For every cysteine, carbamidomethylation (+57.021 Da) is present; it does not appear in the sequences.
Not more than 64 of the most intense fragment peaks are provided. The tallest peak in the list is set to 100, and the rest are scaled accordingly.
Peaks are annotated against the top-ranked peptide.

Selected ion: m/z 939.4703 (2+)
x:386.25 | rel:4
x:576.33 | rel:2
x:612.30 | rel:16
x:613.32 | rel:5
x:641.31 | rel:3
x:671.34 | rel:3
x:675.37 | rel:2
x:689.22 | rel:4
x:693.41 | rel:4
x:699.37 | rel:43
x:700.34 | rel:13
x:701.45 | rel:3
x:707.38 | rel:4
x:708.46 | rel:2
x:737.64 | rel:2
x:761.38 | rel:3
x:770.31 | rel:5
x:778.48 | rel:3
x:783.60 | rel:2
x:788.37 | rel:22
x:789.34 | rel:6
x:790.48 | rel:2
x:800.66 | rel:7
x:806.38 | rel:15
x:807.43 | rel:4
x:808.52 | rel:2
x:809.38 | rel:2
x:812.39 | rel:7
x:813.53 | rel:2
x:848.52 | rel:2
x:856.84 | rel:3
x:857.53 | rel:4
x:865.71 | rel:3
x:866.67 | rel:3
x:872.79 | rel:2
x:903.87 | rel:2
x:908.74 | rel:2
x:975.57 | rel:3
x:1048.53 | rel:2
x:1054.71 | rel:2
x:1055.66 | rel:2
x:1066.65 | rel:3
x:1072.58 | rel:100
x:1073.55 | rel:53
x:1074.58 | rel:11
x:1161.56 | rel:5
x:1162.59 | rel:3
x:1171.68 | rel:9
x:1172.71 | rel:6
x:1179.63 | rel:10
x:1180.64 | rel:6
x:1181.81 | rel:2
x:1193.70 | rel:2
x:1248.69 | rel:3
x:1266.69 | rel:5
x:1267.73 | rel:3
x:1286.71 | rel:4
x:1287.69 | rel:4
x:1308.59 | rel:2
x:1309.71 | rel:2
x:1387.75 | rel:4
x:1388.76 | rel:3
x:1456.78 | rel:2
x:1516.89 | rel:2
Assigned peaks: 386.25 is y3 +PNR; 612.30 is y5 +PE; 699.37 is y6 +S; 812.39 is y7 +L; 975.57 is y8 +Y; 1072.58 is y9 +P; 1171.68 is y10 +V; 1286.71 is y11 +D; 1387.75 is y12 +T; 1516.89 is y13 +E; 707.38 is b6; 806.38 is b7 +V; 1066.65 is b9 +PY; 1179.63 is b10 +L; 1266.69 is b11 +S; 788.37 is b7-H2O; 1048.53 is b9-H2O; 1161.56 is b10-H2O; 1248.69 is b11-H2O; 778.48 is a7; 613.32 is y5 isotope; 700.34 is y6 isotope; 708.46 is b6 isotope; 789.34 is b7-H2O isotope; 807.43 is b7 isotope; 813.53 is y7 isotope; 1073.55 is y9 isotope; 1162.59 is b10-H2O isotope; 1172.71 is y10 isotope; 1180.64 is b10 isotope; 1267.73 is b11 isotope; 1287.69 is y11 isotope; 1388.76 is y12 isotope
Proposed sequence: IFTETDVPYLSPEPNR (0.99)
Modified residues: none
Chemical formula: C85H128N20O28
Source protein: Uncharacterized protein (mhp674, Q5ZZN3)
Species: Mesomycoplasma hyopneumoniae
Measured neutral mass: 1876.926 Da
Residues whose order the peaks leave open: I1-T3, P12-E13, P14-R16

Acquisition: The study covers Mesomycoplasma hyopneumoniae 232 and Mycoplasma feriruminatoris. The sample: strain: 232; material: cells; medium: Hayflick medium without glucose with 0.5% sodium pyruvate; time: 48 h growth. Cleavage enzyme: trypsin. Instrument and fragmentation method: LTQ Orbitrap Velos, CID. Expect fragment mass errors of up to 0.5 m/z.